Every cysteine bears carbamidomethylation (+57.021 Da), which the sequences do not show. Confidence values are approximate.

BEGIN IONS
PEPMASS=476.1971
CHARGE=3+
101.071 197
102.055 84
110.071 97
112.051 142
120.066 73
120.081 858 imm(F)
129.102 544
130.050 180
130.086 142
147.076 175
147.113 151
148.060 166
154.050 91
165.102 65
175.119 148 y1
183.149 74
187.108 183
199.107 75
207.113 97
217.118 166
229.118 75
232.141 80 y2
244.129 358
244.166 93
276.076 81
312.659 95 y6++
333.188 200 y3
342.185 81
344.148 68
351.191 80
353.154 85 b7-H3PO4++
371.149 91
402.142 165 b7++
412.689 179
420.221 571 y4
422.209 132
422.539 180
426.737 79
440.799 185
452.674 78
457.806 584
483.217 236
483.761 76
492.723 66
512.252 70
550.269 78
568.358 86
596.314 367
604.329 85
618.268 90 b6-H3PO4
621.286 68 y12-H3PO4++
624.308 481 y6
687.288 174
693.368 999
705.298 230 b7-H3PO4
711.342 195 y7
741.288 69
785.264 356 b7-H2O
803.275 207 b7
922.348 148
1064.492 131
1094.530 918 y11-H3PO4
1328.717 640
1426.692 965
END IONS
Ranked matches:
1. SM[Oxidation]S[Phospho]RTGSFGSTGR, probability 65%
2. S[Phospho]M[Oxidation]SRTGSFGSTGR, probability 20%
3. SM[Oxidation]SRT[Phospho]GSFGSTGR, probability 10%
The fragments leave the site open.
Protein match: N-myc downstream regulated (A0A913X1D2)
Location: 315-327
Species: Exaiptasia diaphana
Precursor neutral mass: 1425.569 Da

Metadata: Organism of origin: Exaiptasia diaphana. Sample details: material: whole anemones; extract: TiO2 phosphopeptide enrichment after high pH fractionation. Enzyme: trypsin. Fragment m/z values are singly charged equivalents where a charge could be assigned, and as recorded otherwise.